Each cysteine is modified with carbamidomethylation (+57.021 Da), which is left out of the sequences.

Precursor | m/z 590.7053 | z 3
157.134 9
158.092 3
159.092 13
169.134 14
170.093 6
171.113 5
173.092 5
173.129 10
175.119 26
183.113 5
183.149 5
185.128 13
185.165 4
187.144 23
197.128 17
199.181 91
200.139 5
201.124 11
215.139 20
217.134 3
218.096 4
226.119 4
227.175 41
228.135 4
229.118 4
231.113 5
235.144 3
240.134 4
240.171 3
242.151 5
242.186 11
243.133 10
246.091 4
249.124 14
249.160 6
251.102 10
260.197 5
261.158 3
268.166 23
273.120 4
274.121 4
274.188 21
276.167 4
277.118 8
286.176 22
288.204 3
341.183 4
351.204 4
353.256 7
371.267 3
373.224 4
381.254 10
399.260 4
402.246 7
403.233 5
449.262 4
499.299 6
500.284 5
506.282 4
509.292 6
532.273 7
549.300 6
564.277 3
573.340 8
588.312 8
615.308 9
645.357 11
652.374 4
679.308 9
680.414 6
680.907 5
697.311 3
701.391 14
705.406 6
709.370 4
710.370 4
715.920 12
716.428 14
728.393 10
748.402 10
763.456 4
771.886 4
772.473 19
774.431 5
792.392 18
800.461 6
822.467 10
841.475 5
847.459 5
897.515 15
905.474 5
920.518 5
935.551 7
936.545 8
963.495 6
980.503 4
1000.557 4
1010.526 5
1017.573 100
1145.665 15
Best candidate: LIIATIKPFKLEEVR
Probability: 99%
Also possible: -
Molecular formula: C84H144N20O21
Error: +7.1 ppm
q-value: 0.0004
Precursor neutral mass: 1769.094 Da
Residues whose order the peaks leave open: T5-I6, F9-K10
Assigned peaks: {"y8": 1017.573, "a2": 199.181, "b2": 227.175, "y1": 175.119, "int. IAT-H2O": 268.166, "int. IAT": 286.176, "y2": 274.188, "y13++": 772.473, "y9": 1145.665, "y12++ 13C": 716.428, "y12++": 715.920, "y5": 645.357, "y9++": 573.340, "y4": 532.273, "y8++": 509.292, "y11++": 680.414, "y3": 403.233, "y7": 920.518, "y8-H2O++": 500.284, "int. KPF": 373.224, "y8-NH3": 1000.557, "y13-H2O++": 763.456, "int. IIAT": 399.260, "y1-NH3": 158.092}

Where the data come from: Enzyme used for proteolysis: trypsin. Spectra from Q Exactive.